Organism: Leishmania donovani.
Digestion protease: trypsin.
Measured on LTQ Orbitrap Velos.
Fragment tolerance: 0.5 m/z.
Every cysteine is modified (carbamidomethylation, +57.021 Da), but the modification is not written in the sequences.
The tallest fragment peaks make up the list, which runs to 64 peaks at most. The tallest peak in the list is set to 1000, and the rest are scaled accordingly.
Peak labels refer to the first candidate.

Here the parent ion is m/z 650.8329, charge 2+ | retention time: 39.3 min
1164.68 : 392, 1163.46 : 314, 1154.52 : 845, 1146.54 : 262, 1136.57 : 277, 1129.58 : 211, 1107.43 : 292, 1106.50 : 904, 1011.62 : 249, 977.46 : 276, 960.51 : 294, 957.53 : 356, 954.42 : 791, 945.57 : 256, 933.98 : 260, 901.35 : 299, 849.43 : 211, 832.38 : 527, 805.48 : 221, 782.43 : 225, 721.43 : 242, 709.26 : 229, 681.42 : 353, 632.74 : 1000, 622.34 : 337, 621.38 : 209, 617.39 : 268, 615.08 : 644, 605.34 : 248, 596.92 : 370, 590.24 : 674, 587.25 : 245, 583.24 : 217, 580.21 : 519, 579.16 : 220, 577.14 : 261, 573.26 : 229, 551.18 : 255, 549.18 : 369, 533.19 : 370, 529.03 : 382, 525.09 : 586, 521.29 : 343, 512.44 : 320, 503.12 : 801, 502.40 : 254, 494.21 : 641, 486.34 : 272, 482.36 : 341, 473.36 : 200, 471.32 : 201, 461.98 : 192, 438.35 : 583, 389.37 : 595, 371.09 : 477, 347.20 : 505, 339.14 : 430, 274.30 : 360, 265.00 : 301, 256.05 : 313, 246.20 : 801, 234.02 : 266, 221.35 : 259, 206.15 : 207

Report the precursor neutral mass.
From (m/z − 1.00728) × 2 we get 1299.651 Da.

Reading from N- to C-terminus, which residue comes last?
Residue: lysine (K).

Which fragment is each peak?
347.20 → y3
533.19 → y5
721.43 → y7
849.43 → y8
1106.50 → y11
1163.46 → y12
339.14 → b4
580.21 → b6
681.42 → b7
954.42 → b10
1154.52 → b12
1146.54 → y12-NH3
234.02 → b3-H2O
1136.57 → b12-H2O
1107.43 → y11 13C

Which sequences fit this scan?
HGGSIQTSADSLK
Probability correct: 99%

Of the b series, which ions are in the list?
b4, b6, b7, b10 and b12.

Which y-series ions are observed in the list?
y3, y5, y7, y8, y11 and y12.